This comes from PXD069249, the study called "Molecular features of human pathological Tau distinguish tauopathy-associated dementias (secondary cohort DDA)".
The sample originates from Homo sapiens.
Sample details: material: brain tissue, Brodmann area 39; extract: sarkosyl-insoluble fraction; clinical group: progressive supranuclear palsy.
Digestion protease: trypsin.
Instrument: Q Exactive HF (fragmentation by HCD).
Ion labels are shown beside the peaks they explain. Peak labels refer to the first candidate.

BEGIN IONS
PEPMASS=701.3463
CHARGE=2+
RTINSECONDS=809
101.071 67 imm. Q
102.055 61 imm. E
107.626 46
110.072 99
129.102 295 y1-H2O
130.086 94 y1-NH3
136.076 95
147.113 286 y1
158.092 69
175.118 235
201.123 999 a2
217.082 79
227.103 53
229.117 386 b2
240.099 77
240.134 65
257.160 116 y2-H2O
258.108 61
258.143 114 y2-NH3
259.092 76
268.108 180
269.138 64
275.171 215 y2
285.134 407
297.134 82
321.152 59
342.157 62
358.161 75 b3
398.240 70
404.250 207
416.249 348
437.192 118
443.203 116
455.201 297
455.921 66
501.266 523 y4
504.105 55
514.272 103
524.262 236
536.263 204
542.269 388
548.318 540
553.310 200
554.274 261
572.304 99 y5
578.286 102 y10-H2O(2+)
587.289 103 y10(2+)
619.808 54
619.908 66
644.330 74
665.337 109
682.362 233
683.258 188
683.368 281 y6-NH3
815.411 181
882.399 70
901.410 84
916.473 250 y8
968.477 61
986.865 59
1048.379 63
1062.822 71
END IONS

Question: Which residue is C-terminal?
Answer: K = lysine.

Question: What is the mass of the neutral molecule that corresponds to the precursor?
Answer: The expression (m/z − 1.00728) × 2 evaluates to 1400.678 Da.

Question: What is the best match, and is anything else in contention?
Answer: DLEQTDKAPEQK (firm, 99%)